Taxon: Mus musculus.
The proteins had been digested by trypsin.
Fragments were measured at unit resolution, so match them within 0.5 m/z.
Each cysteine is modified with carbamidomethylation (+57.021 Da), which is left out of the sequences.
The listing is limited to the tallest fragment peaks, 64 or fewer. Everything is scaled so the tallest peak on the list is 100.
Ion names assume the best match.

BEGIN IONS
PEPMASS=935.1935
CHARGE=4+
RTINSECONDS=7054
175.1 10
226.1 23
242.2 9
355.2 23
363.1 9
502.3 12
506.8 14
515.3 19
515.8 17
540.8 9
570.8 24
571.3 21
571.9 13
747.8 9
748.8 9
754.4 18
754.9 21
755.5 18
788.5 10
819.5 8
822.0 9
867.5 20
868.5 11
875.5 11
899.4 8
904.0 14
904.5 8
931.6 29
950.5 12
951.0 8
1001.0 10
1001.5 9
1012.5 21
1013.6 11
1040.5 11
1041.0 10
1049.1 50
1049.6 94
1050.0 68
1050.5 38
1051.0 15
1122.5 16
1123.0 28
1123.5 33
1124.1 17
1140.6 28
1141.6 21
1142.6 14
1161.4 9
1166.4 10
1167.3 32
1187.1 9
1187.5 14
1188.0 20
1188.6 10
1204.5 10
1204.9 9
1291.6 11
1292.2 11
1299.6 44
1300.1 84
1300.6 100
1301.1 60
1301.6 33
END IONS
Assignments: {"175.1": "y1+", "242.2": "b2+", "506.8": "b9++", "515.3": "b4-H2O+", "540.8": "y8++", "570.8": "b10++", "747.8": "b13++", "754.4": "y12++", "788.5": "b7+", "875.5": "b8+", "1012.5": "b9+", "1013.6": "b9+ isotope", "1049.1": "y17++", "1122.5": "y18++ or b10-H2O+", "1123.5": "b10-NH3+", "1140.6": "b10+", "1141.6": "b10+ isotope", "1166.4": "y29+++", "1187.5": "y19++", "1291.6": "y10-H2O+", "1299.6": "y21++"}
Match: KLCMAALSHQPQEFPTYVEPTNDEICEAFRR (prob. 0.90)
Modifications: only the fixed ones
Elemental formula: C162H249N45O51S3
Calculated monoisotopic mass: 3736.7436 Da
Error: +0.3 ppm
Intensity explained: 28%
Bonds covered: 11 of 30
From protein: Vitamin D-binding protein (Gc, P21614)
Residues: 120-150
Residues the ladder does not order: K1-L2, C3-L7, P11-Q12, P15-E19, P20-D23, E24-R30